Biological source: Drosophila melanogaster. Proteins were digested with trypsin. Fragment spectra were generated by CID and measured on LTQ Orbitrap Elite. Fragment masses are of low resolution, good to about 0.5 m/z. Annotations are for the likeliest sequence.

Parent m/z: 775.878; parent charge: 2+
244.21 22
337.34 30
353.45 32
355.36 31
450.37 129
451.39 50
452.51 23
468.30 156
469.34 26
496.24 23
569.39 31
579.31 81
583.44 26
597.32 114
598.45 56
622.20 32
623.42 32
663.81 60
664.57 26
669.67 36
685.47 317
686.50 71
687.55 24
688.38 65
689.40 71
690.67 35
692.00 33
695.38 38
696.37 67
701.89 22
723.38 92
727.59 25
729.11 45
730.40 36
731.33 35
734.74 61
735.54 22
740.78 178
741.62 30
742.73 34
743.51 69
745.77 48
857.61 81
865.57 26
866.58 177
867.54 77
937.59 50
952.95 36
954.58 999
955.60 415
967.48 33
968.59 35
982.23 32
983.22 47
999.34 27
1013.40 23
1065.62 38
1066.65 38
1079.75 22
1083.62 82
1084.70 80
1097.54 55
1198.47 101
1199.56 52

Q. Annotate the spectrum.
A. 598.45: y4 | 685.47: y5 +S | 857.61: y7 +GD | 954.58: y8 +P | 1083.62: y9 +E | 1198.47: y10 +D | 353.45: b3 +[-17.0265]-QIK | 468.30: b4 +D | 597.32: b5 +E | 866.58: b8 +PGD | 937.59: y8-NH3 | 1065.62: y9-H2O | 450.37: b4-H2O | 579.31: b5-H2O | 569.39: a5 | 723.38: a7 | 469.34: b4 iso1 | 686.50: y5 iso1 | 867.54: b8 iso1 | 955.60: y8 iso1 | 1199.56: y10 iso1

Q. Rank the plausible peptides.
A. [-17.0265]-QIKDEPGDSFYIR
Probability: 99%